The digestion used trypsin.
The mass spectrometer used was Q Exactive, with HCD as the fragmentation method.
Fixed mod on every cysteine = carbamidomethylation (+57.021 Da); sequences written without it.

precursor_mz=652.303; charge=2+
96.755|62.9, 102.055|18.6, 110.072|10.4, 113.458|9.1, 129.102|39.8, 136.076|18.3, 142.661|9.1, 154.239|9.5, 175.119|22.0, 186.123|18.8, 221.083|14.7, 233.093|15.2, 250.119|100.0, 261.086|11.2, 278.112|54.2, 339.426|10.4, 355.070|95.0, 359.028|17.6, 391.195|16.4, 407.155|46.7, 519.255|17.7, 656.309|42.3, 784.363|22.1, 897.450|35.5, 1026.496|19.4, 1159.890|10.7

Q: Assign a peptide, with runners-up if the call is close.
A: NYEIQHQSER
Confidence: 0.99

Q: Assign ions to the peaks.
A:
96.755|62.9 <?>, 102.055|18.6 <imm E>, 110.072|10.4 <imm H>, 113.458|9.1 <?>, 129.102|39.8 <?>, 136.076|18.3 <imm Y>, 142.661|9.1 <?>, 154.239|9.5 <?>, 175.119|22.0 <y1>, 186.123|18.8 <?>, 221.083|14.7 <?>, 233.093|15.2 <?>, 250.119|100.0 <a2>, 261.086|11.2 <b2-NH3>, 278.112|54.2 <b2>, 339.426|10.4 <?>, 355.070|95.0 <?>, 359.028|17.6 <?>, 391.195|16.4 <y3>, 407.155|46.7 <b3>, 519.255|17.7 <y4>, 656.309|42.3 <y5>, 784.363|22.1 <y6>, 897.450|35.5 <y7>, 1026.496|19.4 <y8>, 1159.890|10.7 <?>

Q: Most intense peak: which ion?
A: At m/z 250.119 the ion is a2, which denotes the first 2 residues (NY), charge 1+, minus CO.

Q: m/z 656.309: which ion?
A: m/z 656.309, ion y5, the last 5 residues (HQSER), charge 1+.